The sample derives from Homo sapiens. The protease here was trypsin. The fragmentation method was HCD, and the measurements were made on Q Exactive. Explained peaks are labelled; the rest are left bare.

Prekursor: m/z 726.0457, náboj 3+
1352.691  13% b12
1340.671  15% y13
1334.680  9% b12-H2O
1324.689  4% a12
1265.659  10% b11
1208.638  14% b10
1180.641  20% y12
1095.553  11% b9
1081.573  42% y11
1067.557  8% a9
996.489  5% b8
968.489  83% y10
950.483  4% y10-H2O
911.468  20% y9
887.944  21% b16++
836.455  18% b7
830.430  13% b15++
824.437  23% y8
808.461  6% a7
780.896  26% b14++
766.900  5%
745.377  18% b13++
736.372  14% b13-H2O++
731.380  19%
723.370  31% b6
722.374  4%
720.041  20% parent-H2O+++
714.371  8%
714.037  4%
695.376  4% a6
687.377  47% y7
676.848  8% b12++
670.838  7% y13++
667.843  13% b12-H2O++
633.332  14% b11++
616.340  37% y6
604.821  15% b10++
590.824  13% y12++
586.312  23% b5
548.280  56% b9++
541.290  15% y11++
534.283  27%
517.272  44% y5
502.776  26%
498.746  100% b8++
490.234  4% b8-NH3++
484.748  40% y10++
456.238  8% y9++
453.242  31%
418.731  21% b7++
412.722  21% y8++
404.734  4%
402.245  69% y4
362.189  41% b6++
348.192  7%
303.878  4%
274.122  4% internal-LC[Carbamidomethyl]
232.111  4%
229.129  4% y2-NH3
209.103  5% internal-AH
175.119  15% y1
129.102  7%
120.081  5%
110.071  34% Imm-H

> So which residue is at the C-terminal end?
Arginine, i.e. R.

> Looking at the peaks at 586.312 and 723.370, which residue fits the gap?
The separation is 137.058, consistent with histidine (H) at residue mass 137.059.

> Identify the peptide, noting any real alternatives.
  RINMAHLC[Carbamidomethyl]VIGSHAVN[Deamidated]GVAR | 99%

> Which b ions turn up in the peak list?
b5, b6, b7, b8, b9, b10, b11, b12, b13, b14, b15 and b16.

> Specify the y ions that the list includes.
y1, y4, y5, y6, y7, y8, y9, y10, y11, y12 and y13.